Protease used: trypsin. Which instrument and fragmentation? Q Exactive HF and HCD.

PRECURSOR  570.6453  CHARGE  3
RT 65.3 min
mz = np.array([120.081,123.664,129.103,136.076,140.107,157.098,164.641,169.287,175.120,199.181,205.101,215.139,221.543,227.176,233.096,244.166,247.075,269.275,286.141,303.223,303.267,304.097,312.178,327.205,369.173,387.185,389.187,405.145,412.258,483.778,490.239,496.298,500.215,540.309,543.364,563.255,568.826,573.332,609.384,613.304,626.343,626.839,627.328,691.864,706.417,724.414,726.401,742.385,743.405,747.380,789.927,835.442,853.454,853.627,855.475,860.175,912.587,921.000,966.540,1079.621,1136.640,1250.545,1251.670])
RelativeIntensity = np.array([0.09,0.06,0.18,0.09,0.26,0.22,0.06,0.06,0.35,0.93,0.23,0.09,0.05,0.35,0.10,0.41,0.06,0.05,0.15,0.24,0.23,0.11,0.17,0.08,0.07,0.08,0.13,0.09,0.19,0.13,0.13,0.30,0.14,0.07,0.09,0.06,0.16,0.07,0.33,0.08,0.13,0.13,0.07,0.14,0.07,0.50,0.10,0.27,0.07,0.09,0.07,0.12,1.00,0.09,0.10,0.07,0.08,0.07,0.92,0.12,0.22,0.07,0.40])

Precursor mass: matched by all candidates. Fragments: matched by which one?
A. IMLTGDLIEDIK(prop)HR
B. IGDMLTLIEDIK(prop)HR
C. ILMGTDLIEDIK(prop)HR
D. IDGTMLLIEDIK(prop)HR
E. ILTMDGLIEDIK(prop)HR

E = ILTMDGLIEDIK(prop)HR. Counting the matched b and y ions gives 12 for A, 11 for B, 12 for C, 12 for D and 17 for E.

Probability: 90%
Identified fragments:
853.454 → y6
199.181 → a2
966.540 → y7
724.414 → y5
1251.670 → y10
227.176 → b2
175.120 → y1
609.384 → y4
496.298 → y3
742.385 → y12++
205.101 → int TM-CO
1136.640 → y9
312.178 → y2
568.826 → y9++
286.141 → int DGL
691.864 → y11++
626.839 → y10++ iso1
626.343 → y10++
483.778 → y7++
835.442 → y6-H2O
1079.621 → y8
304.097 → int MDG
233.096 → int TM
405.145 → int TMDG
215.139 → int LT
613.304 → b6-H2O
540.309 → y8++
789.927 → y13-H2O++
247.075 → int MD